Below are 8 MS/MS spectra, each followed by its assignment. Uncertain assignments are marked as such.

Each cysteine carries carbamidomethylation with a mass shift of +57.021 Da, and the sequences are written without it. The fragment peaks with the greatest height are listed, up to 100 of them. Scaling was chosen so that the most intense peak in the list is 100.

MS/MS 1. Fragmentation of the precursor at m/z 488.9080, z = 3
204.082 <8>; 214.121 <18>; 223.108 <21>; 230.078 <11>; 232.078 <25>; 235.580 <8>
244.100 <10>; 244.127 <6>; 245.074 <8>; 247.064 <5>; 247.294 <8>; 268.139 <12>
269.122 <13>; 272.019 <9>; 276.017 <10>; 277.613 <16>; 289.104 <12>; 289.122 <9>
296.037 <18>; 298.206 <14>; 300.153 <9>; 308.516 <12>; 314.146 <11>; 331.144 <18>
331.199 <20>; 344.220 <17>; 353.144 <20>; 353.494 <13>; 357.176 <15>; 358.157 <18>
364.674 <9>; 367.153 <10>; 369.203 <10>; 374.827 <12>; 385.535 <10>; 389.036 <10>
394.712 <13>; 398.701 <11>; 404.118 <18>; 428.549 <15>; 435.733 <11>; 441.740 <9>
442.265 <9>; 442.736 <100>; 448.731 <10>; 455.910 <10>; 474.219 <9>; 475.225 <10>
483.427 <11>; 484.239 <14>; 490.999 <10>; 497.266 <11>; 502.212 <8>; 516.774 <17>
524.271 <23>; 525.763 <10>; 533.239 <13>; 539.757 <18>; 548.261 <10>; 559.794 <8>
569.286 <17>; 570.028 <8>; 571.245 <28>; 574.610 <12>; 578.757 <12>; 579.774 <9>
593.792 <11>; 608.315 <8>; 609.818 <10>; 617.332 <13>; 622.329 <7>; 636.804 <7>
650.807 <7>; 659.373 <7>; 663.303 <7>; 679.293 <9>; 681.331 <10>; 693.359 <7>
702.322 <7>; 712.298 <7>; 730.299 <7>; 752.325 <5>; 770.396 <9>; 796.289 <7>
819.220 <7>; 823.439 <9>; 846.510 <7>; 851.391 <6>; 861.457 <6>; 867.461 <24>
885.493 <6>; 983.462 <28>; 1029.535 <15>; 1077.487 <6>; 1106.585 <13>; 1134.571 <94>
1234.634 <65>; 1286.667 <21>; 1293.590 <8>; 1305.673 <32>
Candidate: CAVSYPGNPTSRR
How sure: 0.90
Chemical formula: C60H97N21O20S | Precursor mass error: +5.6 ppm | Explained intensity: 24% | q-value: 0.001 | Protein: Phosphatidate phosphatase APP1 (APP1, P53933) | Measured neutral mass: 1463.702 Da
Identified fragments:
- 442.736: y8++
- 1134.571: y10
- 232.078: b2
- 524.271: y9++
- 1286.667: y12-H2O
- 331.144: b3
- 1029.535: y9-H2O
- 617.332: y11++
- 770.396: y7-NH3
- 608.315: y11-H2O++
- 204.082: a2
- 636.804: b12-H2O++

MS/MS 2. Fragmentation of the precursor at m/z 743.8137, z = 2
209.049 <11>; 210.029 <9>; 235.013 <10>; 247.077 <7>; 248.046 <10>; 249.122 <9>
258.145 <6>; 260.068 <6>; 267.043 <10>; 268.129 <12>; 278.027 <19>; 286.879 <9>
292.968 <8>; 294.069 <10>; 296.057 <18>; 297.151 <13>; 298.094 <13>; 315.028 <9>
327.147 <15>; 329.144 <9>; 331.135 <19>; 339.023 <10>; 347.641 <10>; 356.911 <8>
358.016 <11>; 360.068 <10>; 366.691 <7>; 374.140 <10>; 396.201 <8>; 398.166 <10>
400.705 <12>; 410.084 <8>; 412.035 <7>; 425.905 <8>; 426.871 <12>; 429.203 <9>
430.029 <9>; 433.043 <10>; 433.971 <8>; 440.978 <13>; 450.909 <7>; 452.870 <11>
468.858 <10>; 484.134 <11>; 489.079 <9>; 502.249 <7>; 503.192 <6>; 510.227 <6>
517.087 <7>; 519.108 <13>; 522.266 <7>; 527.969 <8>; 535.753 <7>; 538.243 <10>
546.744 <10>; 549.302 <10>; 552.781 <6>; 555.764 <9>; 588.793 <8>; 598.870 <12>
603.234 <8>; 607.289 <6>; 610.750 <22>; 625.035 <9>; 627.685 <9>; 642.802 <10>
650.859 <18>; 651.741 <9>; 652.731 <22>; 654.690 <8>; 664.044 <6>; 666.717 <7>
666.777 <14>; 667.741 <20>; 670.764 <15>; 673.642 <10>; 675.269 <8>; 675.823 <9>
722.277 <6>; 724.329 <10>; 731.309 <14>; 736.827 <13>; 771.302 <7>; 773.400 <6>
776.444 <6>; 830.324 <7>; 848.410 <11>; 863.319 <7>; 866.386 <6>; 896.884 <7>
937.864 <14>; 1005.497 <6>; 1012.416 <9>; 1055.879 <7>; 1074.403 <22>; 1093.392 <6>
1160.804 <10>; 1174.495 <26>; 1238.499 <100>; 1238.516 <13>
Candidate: FTPEM(ox)EAQCTEK
How sure: 0.60
Measured neutral mass: 1485.613 Da
Identified fragments:
- 1238.499: y10
- 610.750: y10-H2O++
- 249.122: b2
- 1012.416: y8
- 258.145: y2-H2O
- 1093.392: b9-NH3

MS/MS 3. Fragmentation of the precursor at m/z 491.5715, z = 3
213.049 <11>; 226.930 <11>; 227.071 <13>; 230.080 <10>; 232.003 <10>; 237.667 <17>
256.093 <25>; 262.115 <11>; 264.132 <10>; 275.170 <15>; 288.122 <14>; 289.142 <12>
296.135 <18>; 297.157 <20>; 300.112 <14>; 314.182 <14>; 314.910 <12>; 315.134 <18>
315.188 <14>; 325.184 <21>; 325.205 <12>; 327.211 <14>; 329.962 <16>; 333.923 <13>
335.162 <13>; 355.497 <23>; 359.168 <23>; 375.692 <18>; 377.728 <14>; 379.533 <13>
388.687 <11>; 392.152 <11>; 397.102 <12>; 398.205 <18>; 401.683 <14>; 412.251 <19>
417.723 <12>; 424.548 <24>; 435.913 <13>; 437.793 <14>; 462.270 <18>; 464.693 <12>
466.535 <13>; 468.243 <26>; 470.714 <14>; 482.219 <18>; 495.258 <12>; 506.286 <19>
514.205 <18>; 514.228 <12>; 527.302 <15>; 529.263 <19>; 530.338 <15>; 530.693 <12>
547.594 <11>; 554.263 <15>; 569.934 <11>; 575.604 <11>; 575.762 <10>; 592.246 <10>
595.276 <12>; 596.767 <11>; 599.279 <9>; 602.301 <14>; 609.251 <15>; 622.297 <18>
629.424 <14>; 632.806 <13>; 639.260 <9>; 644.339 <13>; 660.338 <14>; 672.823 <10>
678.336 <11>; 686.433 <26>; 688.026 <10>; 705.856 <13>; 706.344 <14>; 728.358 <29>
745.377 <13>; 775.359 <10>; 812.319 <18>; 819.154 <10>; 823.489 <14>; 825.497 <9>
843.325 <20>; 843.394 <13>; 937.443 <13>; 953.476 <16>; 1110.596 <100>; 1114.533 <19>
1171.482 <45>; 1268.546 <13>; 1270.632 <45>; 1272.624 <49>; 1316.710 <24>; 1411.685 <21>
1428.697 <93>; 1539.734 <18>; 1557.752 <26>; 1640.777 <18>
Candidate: QESATLDHESISR
How sure: 0.90
Chemical formula: C59H97N19O25 | Precursor mass error: +1.6 ppm | Explained intensity: 5% | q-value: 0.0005 | Protein: Manganese resistance protein MNR2 (MNR2, P35724) | Measured neutral mass: 1471.693 Da
Identified fragments:
- 728.358: y6
- 529.263: y9++
- 462.270: y4
- 843.394: y7
- 672.823: y12++

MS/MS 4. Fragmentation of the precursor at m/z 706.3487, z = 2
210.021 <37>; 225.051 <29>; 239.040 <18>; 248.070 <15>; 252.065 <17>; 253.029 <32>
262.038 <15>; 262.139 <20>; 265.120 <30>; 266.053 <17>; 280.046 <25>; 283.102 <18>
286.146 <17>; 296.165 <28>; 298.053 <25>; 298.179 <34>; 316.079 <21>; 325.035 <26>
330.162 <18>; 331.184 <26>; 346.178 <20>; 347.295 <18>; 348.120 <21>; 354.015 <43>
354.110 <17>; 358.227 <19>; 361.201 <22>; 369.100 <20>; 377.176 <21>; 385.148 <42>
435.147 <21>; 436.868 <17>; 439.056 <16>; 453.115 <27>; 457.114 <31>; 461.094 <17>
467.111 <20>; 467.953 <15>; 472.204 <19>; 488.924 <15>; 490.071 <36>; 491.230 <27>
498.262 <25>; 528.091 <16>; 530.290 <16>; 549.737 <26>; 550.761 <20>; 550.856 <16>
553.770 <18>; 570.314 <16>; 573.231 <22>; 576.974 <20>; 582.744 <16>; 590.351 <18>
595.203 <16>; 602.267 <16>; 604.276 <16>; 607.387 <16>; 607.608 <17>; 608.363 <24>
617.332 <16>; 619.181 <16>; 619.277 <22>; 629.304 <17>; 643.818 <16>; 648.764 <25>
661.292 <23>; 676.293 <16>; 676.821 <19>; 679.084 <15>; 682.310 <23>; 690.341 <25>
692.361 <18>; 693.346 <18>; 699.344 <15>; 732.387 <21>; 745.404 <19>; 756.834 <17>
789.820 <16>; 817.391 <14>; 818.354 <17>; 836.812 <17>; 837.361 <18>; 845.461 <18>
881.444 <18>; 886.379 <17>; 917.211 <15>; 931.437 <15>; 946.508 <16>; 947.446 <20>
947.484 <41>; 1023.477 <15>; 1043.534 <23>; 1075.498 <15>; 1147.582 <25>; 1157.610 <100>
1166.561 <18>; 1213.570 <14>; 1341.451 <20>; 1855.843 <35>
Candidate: YTNSTLIQCPSK
How sure: 0.90
Chemical formula: C60H98N16O21S | Precursor mass error: +1.1 ppm | Explained intensity: 6% | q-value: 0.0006 | Protein: Transaminated amino acid decarboxylase (ARO10, Q06408) | Measured neutral mass: 1410.683 Da
Identified fragments:
- 265.120: b2
- 491.230: y4
- 1147.582: y10
- 845.461: y7
- 946.508: y8
- 602.267: y5-NH3

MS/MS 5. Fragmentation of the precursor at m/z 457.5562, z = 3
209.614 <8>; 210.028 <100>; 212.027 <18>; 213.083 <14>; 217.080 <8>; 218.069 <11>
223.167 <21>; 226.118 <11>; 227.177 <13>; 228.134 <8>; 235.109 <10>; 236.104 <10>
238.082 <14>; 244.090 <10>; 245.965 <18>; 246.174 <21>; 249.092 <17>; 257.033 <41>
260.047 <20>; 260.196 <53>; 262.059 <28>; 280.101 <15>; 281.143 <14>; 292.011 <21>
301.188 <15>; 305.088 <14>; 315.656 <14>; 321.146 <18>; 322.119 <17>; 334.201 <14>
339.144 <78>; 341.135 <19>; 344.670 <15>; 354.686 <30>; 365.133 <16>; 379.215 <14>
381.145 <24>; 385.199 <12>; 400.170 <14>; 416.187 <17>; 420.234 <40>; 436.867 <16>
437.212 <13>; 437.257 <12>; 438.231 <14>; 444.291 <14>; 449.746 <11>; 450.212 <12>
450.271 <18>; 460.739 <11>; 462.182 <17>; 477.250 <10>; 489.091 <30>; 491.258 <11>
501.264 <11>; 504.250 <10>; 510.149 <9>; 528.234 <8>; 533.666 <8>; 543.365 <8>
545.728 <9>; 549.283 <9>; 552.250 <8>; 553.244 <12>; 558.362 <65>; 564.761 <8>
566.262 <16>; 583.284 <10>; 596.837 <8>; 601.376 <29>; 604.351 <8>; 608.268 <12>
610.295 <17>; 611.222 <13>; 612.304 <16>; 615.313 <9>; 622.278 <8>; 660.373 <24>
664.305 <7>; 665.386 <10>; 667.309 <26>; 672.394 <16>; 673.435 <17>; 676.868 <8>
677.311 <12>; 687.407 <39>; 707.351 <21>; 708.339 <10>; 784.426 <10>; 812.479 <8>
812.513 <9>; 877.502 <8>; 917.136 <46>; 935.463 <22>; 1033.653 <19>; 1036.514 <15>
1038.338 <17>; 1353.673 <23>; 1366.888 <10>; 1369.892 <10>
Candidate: NSHLPDPCGFVK
How sure: 0.90
Chemical formula: C60H91N17O18S | Precursor mass error: +1.4 ppm | Explained intensity: 9% | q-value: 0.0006 | Protein: Large ribosomal subunit protein uL10m (MRPL11, P36521) | Measured neutral mass: 1369.647 Da
Identified fragments:
- 339.144: b3
- 707.351: y6
- 450.271: y4
- 322.119: b3-NH3
- 610.295: y5
- 549.283: b5
- 664.305: b6

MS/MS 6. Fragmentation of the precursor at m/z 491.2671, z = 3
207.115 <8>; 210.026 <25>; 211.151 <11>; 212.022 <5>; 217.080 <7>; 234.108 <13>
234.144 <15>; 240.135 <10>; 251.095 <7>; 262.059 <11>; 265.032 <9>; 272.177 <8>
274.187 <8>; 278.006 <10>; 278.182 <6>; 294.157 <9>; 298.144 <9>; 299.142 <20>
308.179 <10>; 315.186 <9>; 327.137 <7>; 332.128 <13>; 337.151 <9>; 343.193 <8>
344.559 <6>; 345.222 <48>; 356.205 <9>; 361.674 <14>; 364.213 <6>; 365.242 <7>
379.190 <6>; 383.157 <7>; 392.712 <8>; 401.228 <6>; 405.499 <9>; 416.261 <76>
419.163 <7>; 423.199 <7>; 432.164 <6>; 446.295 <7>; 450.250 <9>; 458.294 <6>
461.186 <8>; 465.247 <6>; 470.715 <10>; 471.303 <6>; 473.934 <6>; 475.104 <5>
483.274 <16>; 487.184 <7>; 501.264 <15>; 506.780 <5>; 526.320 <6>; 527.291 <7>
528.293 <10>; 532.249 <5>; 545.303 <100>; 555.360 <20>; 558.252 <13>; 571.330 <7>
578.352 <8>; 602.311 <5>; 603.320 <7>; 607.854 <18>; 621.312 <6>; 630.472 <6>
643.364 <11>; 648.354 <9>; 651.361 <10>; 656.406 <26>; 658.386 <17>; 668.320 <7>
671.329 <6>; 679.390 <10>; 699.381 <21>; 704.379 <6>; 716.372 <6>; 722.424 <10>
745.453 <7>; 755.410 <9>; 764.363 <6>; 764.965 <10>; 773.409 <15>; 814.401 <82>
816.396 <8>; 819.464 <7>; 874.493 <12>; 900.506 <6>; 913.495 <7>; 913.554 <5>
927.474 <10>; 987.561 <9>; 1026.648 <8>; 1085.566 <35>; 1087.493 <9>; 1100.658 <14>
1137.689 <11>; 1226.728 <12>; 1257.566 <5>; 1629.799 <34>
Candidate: GTRLDVGDLEAGLR
How sure: 0.90
Chemical formula: C61H106N20O22 | Precursor mass error: +0.3 ppm | Explained intensity: 33% | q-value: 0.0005 | Protein: Large ribosomal subunit protein bL19m (IMG1, P25626) | Measured neutral mass: 1470.779 Da
Identified fragments:
- 545.303: y5
- 814.401: b8
- 416.261: y4
- 345.222: y3
- 699.381: b7
- 658.386: y6
- 773.409: y7
- 927.474: b9
- 755.410: y7-H2O
- 298.144: b3-NH3
- 648.354: y12-H2O++
- 527.291: y5-H2O
- 465.247: y9++

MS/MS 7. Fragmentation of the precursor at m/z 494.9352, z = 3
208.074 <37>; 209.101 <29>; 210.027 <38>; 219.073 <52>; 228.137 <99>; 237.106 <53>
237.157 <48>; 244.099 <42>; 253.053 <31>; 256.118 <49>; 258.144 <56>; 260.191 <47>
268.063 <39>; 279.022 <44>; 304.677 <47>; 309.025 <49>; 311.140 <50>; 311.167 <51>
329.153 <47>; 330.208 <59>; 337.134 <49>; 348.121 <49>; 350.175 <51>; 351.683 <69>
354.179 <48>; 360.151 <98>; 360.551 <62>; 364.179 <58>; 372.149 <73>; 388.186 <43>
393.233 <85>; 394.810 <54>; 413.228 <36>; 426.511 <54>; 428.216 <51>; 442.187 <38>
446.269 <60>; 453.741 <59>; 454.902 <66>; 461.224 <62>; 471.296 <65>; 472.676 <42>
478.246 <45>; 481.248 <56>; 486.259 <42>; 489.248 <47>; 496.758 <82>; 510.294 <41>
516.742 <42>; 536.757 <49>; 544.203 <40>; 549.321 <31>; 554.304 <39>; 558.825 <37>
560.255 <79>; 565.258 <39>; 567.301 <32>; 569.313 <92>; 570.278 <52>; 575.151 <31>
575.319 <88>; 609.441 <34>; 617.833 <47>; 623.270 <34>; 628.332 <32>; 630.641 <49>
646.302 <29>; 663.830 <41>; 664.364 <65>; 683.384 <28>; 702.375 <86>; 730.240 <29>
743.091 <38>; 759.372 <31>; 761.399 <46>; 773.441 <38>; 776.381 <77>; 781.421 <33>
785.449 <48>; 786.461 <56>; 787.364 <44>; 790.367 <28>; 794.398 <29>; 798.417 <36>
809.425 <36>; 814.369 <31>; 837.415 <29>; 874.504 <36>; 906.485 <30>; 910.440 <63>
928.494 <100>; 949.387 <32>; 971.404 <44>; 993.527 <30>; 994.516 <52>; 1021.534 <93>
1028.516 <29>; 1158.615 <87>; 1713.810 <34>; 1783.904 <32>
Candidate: QVNIDQPIENKGK
How sure: 0.90
Chemical formula: C63H107N19O22 | Precursor mass error: -0.0 ppm | Explained intensity: 9% | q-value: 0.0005 | Protein: Uncharacterized protein YMR124W (YMR124W, P39523) | Measured neutral mass: 1481.784 Da
Identified fragments:
- 228.137: b2
- 575.319: y5
- 393.233: y7++
- 446.269: y4
- 570.278: b5
- 785.449: y7
- 628.332: y11++

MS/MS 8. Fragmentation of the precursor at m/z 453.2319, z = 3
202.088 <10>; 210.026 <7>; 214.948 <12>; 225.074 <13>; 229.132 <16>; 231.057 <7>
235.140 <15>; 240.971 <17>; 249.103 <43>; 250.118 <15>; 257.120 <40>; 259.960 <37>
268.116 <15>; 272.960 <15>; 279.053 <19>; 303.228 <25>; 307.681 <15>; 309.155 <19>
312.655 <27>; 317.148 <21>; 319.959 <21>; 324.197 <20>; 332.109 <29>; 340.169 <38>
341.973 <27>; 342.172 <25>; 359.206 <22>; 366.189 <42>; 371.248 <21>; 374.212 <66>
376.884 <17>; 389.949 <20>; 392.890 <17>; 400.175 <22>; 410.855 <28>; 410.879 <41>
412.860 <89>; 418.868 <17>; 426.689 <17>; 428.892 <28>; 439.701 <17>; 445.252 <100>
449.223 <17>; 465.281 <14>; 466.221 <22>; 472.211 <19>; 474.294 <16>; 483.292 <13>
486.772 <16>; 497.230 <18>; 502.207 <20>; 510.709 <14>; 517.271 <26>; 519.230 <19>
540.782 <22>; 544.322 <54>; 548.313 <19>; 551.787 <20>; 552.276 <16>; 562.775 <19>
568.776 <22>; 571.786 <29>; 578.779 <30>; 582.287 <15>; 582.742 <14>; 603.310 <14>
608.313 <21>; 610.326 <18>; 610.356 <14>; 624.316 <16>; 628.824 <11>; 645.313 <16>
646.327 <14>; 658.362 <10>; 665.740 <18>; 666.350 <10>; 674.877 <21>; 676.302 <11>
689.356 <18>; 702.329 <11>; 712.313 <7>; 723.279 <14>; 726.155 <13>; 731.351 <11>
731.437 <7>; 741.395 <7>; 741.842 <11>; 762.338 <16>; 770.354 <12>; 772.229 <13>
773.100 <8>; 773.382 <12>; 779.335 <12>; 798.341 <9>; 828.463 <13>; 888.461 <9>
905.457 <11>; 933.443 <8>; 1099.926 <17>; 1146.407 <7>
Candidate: NQVQTENVAQAR
How sure: 0.90
Chemical formula: C54H92N20O21 | Precursor mass error: -0.5 ppm | Explained intensity: 14% | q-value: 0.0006 | Protein: Nucleoporin NUP57 (NUP57, P48837) | Measured neutral mass: 1356.674 Da
Identified fragments:
- 445.252: y4
- 374.212: y3
- 544.322: y5
- 342.172: b3
- 229.132: y2-NH3
- 658.362: y6
- 888.461: y8

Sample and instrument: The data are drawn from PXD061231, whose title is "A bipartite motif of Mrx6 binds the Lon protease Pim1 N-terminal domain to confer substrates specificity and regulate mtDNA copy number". The sample was sourced from Saccharomyces cerevisiae. Cleaved with trypsin. Acquired on impact II. Fragment m/z values are singly charged equivalents where a charge could be assigned, and as recorded otherwise.